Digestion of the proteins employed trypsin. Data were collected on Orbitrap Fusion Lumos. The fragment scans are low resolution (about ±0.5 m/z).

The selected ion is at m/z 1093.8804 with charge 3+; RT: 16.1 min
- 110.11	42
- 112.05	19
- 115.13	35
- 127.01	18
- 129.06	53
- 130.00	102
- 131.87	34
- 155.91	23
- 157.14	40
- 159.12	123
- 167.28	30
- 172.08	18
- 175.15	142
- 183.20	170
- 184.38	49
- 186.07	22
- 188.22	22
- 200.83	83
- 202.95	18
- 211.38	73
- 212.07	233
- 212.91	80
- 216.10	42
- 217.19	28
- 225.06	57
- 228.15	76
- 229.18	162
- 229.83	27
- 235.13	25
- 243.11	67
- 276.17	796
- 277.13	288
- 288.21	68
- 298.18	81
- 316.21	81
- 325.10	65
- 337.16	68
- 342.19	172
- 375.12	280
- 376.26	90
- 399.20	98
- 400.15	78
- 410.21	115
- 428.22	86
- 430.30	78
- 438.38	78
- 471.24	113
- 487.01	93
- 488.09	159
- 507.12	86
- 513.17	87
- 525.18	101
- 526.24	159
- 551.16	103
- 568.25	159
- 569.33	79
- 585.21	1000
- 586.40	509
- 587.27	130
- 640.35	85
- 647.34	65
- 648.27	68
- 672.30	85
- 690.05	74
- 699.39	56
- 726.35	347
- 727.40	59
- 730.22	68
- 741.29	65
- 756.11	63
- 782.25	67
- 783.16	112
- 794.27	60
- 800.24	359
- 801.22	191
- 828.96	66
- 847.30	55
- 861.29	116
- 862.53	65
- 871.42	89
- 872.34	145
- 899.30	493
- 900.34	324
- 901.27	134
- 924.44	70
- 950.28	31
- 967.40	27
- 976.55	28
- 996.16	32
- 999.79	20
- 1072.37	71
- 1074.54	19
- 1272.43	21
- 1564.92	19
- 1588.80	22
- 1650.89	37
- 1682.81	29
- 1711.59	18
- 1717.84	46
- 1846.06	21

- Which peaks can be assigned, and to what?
  175.15 [y1 +R]; 276.17 [y2 +T]; 488.09 [y4 +PD]; 585.21 [y5 +P]; 861.29 [y7 +YL]; 1072.37 [y9 +PN]; 1272.43 [y11 +TV]; 794.27 [y13++ +WE]; 129.06 [b2 +AG]; 525.18 [b6]; 672.30 [b7 +F]; 800.24 [b8 +Q]; 899.30 [b9 +V]; 726.35 [b14++]; 471.24 [y4-NH3]; 568.25 [y5-NH3]; 507.12 [b6-H2O]; 783.16 [b8-NH3]; 871.42 [a9]; 110.11 [immonium H]; 159.12 [immonium W]; 569.33 [y5-NH3 iso1]; 586.40 [y5 iso1]; 801.22 [b8 iso1]; 900.34 [b9 iso1]

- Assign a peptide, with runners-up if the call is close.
  AGMGAHFQVPIINNLEWETVPNYLPPDTR
Estimated confidence: firm

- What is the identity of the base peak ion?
  Assignment for m/z 585.21: y5, i.e. the last 5 residues (PPDTR), charge 1+.

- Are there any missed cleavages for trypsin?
  Missed sites: 0.